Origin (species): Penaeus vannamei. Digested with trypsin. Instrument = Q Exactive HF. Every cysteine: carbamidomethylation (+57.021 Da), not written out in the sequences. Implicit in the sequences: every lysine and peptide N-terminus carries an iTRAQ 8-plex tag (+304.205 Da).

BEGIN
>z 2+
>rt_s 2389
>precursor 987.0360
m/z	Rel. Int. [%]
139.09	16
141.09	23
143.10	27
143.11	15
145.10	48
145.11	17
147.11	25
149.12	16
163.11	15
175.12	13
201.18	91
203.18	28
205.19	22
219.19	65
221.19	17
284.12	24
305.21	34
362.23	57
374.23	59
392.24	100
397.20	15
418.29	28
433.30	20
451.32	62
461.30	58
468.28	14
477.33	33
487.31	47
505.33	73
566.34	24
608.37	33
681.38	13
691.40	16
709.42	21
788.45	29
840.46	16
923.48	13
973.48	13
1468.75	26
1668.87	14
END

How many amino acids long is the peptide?
12 residues.

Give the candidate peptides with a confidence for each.
1. SIPADIVYEDDK	0.99

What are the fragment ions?
int PAD 284.12 | b1 392.24 | y1 451.32 | a2 477.33 | b2-H2O 487.31 | b2 505.33 | y2 566.34 | y3 681.38 | b5 788.45 | y5 973.48 | y10 1468.75

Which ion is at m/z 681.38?
The identity of the m/z 681.38 peak is y3: the last 3 residues (DDK), charge 1+.